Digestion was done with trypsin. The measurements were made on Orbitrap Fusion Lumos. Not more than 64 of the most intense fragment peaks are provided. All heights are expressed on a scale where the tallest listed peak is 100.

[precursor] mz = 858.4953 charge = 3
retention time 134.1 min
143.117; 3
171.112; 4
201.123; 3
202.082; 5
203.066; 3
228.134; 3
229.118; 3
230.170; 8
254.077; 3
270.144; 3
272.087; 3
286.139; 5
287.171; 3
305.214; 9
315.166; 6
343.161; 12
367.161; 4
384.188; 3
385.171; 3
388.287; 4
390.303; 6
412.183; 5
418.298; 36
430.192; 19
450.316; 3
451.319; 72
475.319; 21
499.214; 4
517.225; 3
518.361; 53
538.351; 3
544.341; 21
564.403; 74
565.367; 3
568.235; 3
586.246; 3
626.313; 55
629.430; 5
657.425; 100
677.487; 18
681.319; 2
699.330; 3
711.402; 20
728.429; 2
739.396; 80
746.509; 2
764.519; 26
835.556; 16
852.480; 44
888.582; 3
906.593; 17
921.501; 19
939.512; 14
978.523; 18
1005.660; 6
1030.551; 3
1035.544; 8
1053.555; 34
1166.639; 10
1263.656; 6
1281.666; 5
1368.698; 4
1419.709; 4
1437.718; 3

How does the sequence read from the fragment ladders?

The uncharged mass of the precursor at m/z 858.4953 (3+) is 2572.464 Da.

y series, reading in from the C-terminus, initial value water plus a proton (19.018):
y1 451.319: +432.301 = K(+304.21)
y2 564.403: +113.084 = L/I
y3 677.487: +113.084 = L/I
y4 764.519: +87.032 = S
y5 835.556: +71.037 = A
y6 906.593: +71.037 = A
y7 1005.660: +99.067 = V
End of the y ladder to MH+: 1567.81 = unidentified residues

b series, reading in from the N-terminus, initial value a proton (1.007):
b1 418.298: +417.291 = L/I with the terminal +304.21
b2 475.319: +57.021 = G
b3 626.313: +150.994 = C(+47.98)
b4 739.396: +113.083 = L/I
b5 852.480: +113.084 = L/I
b6 939.512: +87.032 = S
b ion 1053.555: +114.043 = a mass that would fit N, or G + G
b ion 1166.639: +113.084 = L/I
b ion 1281.666: +115.027 = D
b ion 1368.698: +87.032 = S

b 1368.698 plus y 1005.660 differs from the neutral mass plus two protons by 200.12 = a mass that would fit L/I + S, or T + V

That gives (tmtpro)-LGC(triox)LLS<gap 114.043>LDS<gap 200.12>VAASLLK(tmtpro); these steps do not settle the rest. L stands for leucine or isoleucine, which have the same mass.

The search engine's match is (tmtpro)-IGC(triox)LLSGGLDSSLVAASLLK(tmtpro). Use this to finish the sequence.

GG accounts for the 114.043 gap (calc. 114.043).
SL accounts for the 200.12 gap (calc. 200.116).
Calculated mass 2572.464 Da; observed 2572.464 Da.

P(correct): 0.90
Identified fragments:
- int(GL-CO), 143.117
- int(GL), 171.112
- int(LS), 201.123
- int(SGG), 202.082
- int(DS), 203.066
- int(GGL), 228.134
- int(LD), 229.118
- int(GLD), 286.139
- tag ion, 305.214
- int(LSGG), 315.166
- int(GGLD), 343.161
- a1, 390.303
- b1, 418.298
- y1, 451.319
- b2, 475.319
- y2, 564.403
- b3, 626.313
- y3, 677.487
- a4, 711.402
- b4, 739.396
- y4-H2O, 746.509
- y4, 764.519
- y5, 835.556
- b5, 852.480
- y6-H2O, 888.582
- y6, 906.593
- b6-H2O, 921.501
- b6, 939.512
- b7-H2O, 978.523
- y7, 1005.660
- b8-H2O, 1035.544
- b8, 1053.555
- b9, 1166.639
- b10-H2O, 1263.656
- b10, 1281.666
- b11, 1368.698
- b12-H2O, 1437.718